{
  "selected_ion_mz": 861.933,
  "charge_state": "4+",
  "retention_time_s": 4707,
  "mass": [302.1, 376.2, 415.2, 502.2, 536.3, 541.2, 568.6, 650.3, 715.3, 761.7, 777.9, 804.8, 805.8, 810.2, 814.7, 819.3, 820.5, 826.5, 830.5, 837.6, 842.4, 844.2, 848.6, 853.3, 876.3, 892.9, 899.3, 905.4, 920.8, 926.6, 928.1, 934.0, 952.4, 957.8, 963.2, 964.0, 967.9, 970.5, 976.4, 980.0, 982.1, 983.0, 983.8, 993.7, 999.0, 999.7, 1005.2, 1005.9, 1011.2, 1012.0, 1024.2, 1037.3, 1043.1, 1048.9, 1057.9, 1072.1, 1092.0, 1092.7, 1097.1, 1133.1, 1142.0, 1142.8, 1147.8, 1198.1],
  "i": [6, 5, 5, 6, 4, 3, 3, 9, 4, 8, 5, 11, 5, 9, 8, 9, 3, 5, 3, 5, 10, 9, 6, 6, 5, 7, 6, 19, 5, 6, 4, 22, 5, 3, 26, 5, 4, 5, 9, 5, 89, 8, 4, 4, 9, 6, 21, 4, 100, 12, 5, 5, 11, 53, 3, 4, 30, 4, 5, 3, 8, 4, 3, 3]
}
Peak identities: 302.1 (b3); 415.2 (b4); 502.2 (b5); 536.3 (y2); 541.2 (b6-H2O); 650.3 (y3); 715.3 (b8-H2O); 761.7 (y19^3+); 842.4 (y21^3+); 934.0 (y24^3+); 952.4 (y6); 963.2 (y25^3+); 980.0 (y16^2+); 982.1 (y26^3+); 1011.2 (y27^3+); 1048.9 (y28^3+); 1092.0 (y29^3+); 1142.0 (y19^2+)
Suggested sequence: TAELSGSSSTLEPIISSSAHHVTTVNSTNC(+57.02)K(+229.16)
Confidence: near certain
Modified residues: carbamidomethylation on C30 and a TMT 6/10/11-plex tag on K31; Molecular formula: C140[13C]4H239N40[15N]O54S; Calculated mass: 3443.7041 Da; Explained intensity: 58%; Backbone bonds with an ion: 12 of 30; Neutral mass: 3443.703 Da; Order not shown by the fragments: T1-A2, S8-T10, L11-E12, P13-I15, S16-V25, N26-T28, C30-K31

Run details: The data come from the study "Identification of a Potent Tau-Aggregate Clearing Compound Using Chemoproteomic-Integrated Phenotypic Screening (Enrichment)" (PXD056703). Organism(s): Homo sapiens. Conditions of this sample: strain: SH-SY5Y; material: cell lysate; extract: streptavidin enrichment of probe-labelled proteins. Proteins were subjected to digestion with trypsin. Acquisition details: instrument Orbitrap Fusion Lumos, fragmentation CID. Fragments were measured at unit resolution, so match them within 0.5 m/z.